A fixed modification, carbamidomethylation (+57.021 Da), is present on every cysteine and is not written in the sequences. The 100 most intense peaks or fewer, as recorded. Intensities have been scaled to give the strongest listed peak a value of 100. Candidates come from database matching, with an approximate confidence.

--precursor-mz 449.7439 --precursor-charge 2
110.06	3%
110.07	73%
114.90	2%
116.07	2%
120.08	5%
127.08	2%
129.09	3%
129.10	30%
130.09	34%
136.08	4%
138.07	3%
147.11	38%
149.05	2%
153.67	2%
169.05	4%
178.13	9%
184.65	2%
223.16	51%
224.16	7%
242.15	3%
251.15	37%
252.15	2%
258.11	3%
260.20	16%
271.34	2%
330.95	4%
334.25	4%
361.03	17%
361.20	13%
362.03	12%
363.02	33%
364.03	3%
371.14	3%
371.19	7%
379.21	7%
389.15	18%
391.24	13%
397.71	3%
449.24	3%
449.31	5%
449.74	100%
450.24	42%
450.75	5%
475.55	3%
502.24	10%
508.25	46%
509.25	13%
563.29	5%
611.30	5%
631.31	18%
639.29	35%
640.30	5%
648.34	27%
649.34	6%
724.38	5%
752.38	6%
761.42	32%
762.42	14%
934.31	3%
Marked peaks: imm H (110.07), y1-H2O (129.10), y1-NH3 (130.09), y1 (147.11), a2 (223.16), a2 iso1 (224.16), internal IQ (242.15), b2 (251.15), b2 iso1 (252.15), internal QE (258.11), y2 (260.20), b3-H2O (361.20), internal QEM-H2O (371.14), internal IQE (371.19), b3 (379.21), internal QEM (389.15), y3 (391.24), parent++ (449.74), parent++ iso1 (450.24), b4 (508.25), b4 iso1 (509.25), a5 (611.30), y5-NH3 (631.31), b5 (639.29), b5 iso1 (640.30), y5 (648.34), a6 (724.38), b6 (752.38), y6 (761.42), y6 iso1 (762.42)
Leading candidate: HIQEMLK
Probability correct: 99%
Alternative assignments: none
PTMs: none | Molecular formula: C39H67N11O11S | Monoisotopic mass: 897.4742 Da | Matched intensity: 81% | Bonds covered: 6 of 6 | Protein's organism: Homo sapiens

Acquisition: Taxon: Homo sapiens. The peptides come from proteins digested with trypsin. Which fragmentation method? HCD.